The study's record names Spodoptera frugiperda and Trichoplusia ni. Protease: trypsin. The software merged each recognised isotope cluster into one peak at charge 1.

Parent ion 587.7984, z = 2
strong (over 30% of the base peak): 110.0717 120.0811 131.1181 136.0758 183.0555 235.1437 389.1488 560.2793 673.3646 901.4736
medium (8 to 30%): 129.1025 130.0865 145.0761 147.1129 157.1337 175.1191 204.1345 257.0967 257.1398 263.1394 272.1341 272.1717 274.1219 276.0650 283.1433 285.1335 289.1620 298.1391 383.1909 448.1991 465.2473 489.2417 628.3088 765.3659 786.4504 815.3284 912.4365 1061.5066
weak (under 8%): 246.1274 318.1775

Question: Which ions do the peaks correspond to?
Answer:
ion	m/z
y1	175.12
y2	289.16
y4	489.24
y5	560.28
y6	673.36
y7	786.45
y8	901.47
y9	1061.51
b2	274.12
b3	389.15
y2-NH3	272.13
a2	246.13

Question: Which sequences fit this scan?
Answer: LC(+57.02)DLIAAENR
Confidence in the match: 99%

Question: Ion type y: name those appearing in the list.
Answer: y1, y2, y4, y5, y6, y7, y8 and y9.

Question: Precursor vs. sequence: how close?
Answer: The calculated m/z is 587.7979, so the error is +0.9 ppm.